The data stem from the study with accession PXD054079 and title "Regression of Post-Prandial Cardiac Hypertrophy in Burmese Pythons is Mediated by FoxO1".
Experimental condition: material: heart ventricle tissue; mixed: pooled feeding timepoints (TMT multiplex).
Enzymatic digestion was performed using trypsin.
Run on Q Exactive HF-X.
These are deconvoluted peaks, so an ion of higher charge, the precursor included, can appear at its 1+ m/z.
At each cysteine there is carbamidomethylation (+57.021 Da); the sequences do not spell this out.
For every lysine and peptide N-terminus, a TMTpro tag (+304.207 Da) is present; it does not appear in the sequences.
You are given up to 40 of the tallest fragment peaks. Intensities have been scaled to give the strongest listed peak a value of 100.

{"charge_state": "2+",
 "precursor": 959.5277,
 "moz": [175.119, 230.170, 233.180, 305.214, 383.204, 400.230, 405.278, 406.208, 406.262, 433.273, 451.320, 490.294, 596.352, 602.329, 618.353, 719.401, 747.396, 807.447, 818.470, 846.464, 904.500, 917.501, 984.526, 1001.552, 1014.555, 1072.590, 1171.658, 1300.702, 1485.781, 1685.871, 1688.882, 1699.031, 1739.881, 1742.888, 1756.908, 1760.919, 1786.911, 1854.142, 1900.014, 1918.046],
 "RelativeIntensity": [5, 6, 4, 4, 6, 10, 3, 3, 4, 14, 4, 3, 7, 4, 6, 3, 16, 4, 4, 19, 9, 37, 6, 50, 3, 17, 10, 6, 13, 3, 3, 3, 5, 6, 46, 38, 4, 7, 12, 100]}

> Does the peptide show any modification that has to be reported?
No, none.

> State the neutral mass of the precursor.
M = (m/z − 1.00728) × 2 = 1917.041 Da.

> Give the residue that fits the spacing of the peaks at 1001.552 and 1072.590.
The step is 71.038; alanine (A) has residue mass 71.037 and matches it.

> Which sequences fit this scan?
* QGQEVAPPPNPVPQR, 99%

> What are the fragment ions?
* 175.119 = y1+
* 305.214 = cleaved tag
* 383.204 = y3-NH3+
* 400.230 = y3+
* 405.278 = a1+
* 406.208 = internal PPPN
* 433.273 = b1+
* 490.294 = b2+
* 596.352 = y5+
* 602.329 = internal PPPNPV
* 618.353 = b3+
* 719.401 = a4+
* 747.396 = b4+
* 807.447 = y7+
* 818.470 = a5+
* 846.464 = b5+
* 904.500 = y8+
* 917.501 = b6+
* 984.526 = y9-NH3+
* 1001.552 = y9+
* 1014.555 = b7+
* 1072.590 = y10+
* 1171.658 = y11+
* 1300.702 = y12+
* 1485.781 = y14+
* 1918.046 = precursor+

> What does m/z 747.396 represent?
m/z 747.396 represents b4+, namely the first 4 residues (QGQE), charge 1+.

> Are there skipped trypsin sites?
No site was missed.

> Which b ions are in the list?
b1, b2, b3, b4, b5, b6 and b7.

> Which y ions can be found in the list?
y1, y3, y5, y7, y8, y9, y10, y11, y12 and y14.